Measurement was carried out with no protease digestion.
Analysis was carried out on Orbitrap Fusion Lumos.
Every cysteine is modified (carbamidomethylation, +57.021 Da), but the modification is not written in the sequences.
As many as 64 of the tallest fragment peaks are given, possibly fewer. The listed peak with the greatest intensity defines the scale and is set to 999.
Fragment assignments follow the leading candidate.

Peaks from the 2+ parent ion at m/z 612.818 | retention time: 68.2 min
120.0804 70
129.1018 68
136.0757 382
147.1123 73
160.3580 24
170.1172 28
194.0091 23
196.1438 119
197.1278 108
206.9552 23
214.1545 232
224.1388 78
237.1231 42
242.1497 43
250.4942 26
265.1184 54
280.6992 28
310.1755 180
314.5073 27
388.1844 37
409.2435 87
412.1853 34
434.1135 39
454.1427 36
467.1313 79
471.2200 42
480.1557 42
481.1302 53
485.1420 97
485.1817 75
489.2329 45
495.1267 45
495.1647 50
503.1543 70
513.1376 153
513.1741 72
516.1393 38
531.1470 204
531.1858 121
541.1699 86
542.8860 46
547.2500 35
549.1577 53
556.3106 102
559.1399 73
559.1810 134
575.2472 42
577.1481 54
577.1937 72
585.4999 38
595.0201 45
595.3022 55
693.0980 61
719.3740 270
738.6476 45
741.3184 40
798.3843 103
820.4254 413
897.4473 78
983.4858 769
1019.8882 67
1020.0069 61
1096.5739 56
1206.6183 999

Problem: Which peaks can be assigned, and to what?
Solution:
m/z 120.0804: F immonium
m/z 129.1018: y1-H2O
m/z 136.0757: Y immonium
m/z 147.1123: y1
m/z 214.1545: a2
m/z 224.1388: b2-H2O
m/z 237.1231: int. YT-CO
m/z 242.1497: b2
m/z 265.1184: int. YT
m/z 310.1755: y2
m/z 388.1844: b3-NH3
m/z 409.2435: y3
m/z 412.1853: int. TYF
m/z 489.2329: b4-NH3
m/z 556.3106: y4
m/z 575.2472: int. YTYF
m/z 719.3740: y5
m/z 798.3843: b6-H2O
m/z 820.4254: y6
m/z 897.4473: b7-H2O
m/z 983.4858: y7
m/z 1096.5739: y8

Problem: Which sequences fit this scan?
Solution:
1. QIYTYFVYK, 99%

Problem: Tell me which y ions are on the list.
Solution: y1, y2, y3, y4, y5, y6, y7 and y8.

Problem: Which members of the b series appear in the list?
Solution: b2.

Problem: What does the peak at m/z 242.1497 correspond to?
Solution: m/z 242.1497 is identified as b2, representing the first 2 residues (QI), charge 1+.